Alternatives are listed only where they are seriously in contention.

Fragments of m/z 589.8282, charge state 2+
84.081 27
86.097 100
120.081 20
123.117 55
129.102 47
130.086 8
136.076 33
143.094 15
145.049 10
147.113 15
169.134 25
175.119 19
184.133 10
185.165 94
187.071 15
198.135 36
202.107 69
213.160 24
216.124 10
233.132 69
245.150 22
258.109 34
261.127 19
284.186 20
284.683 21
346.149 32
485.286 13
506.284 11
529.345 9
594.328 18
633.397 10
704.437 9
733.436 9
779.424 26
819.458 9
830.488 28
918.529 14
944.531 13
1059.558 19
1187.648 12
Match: M(+15.99)IVDAPLYLK
How sure: very strong, 99%
Mods: oxidation on M1
Formula: C55H91N11O15S
Precursor error: +0.1 ppm
Share of listed intensity explained: 34%
Cleavages seen: 5 of 9
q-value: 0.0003
From protein: Signal peptide peptidase (signal, D8LBW2)
Position in protein: 437-446
Species: Ectocarpus siliculosus
Measured neutral mass: 1177.642 Da
Residues whose order the peaks leave open: M1-I2, P6-L9
Interpreted peaks:
imm. K-NH3: 84.08
imm. L/I: 86.10
y1-H2O: 129.10
y1-NH3: 130.09
imm. Y: 136.08
y1: 147.11
a2: 233.13
b2: 261.13
y5: 633.40
y6: 704.44
y7: 819.46
y8: 918.53
Likely also present: LVGEAIKDNPGFIQLR [z=3] - y1 175.12, b2 213.16, y4 529.35, y6 733.44, y7 830.49, y8 944.53, y9 1059.56, y10 1187.65

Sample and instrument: Species: Ectocarpus siliculosus. Sample conditions: strain: Ec32; material: histones from isolated nuclei; extract: acid-extracted histones, SDS-PAGE gel band, protease digest. The sample was digested using trypsin. The instrument in this experiment was Q Exactive HF-X; ions were fragmented by HCD.